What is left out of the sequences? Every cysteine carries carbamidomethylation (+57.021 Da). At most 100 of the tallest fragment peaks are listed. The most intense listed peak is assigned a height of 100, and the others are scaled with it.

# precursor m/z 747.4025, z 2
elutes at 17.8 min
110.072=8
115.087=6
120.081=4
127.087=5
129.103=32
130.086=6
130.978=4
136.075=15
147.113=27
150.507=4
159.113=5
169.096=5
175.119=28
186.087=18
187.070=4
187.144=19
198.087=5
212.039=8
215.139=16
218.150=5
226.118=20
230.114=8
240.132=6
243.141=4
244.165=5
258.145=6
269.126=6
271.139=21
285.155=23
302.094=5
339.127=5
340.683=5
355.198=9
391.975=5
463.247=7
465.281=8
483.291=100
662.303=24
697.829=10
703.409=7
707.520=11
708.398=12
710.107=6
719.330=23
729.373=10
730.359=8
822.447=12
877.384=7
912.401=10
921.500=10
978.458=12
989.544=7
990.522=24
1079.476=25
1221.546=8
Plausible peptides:
1. TLTQEVNPQPPAAK: very strong, 99%
Mods: none; Chemical formula: C65H108N18O22; Calculated monoisotopic mass: 1492.7886 Da; Precursor error: +1.3 ppm; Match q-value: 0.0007; Organism: Apis mellifera; Observed mass: 1492.790 Da
Identified fragments:
- 483.291: y5
- 129.103: y1-18
- 147.113: y1
- 187.144: a2
- 215.139: b2
- 822.447: y8
- 708.398: y7
- 240.132: int PAA
- 130.086: y1-17
- 218.150: y2

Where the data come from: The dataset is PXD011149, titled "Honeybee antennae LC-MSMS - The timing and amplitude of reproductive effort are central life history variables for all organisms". The sample is from Apis mellifera. Digestion protease: trypsin. MS used: Q Exactive.